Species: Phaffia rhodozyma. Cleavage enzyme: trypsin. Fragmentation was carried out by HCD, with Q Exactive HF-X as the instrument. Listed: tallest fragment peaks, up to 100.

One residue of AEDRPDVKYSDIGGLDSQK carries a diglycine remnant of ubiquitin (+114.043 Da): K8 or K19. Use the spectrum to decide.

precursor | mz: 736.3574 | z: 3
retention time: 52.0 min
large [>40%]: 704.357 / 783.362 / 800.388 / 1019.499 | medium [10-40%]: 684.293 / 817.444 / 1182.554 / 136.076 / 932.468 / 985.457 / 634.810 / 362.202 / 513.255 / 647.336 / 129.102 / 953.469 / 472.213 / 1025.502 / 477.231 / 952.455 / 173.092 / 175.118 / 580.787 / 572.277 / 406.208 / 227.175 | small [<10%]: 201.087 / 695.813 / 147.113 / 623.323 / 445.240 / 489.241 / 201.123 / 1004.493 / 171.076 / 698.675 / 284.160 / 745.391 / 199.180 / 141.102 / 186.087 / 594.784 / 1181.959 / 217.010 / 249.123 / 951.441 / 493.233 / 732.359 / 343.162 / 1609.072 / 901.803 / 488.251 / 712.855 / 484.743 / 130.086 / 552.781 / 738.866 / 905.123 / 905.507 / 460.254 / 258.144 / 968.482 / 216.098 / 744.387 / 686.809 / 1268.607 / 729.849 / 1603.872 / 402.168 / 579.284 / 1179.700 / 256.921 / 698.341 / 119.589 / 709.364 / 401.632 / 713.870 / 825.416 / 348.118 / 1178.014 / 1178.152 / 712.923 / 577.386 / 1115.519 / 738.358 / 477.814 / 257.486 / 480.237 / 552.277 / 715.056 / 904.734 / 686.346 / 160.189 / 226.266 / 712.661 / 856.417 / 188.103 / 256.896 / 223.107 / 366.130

The answer is K8, corresponding to AEDRPDVK(+114.04)YSDIGGLDSQK. y8 at 817.444, y10 at 1019.499 and y11 at 1182.554 can be explained by K8 but not by K19.

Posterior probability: 99%
Annotation: 704.357 y7, 783.362 b7, 1019.499 y10, 684.293 b6, 817.444 y8, 1182.554 y11, 136.076 imm(Y), 932.468 y9, 362.202 y3, 513.255 b8++, 647.336 y6, 129.102 y1-H2O, 472.213 b4, 1025.502 b8, 477.231 y4, 173.092 a2, 406.208 internal K(+114.04)Y, 201.087 b2, 695.813 b11++, 147.113 y1, 594.784 b9++, 343.162 internal DIGG, 712.855 y12++, 130.086 y1-NH3, 258.144 y2-NH3, 216.098 internal SQ, 686.809 b11-H2O++, 348.118 internal YSD-H2O, 686.346 y7-H2O, 188.103 internal SQ-CO, 366.130 internal YSD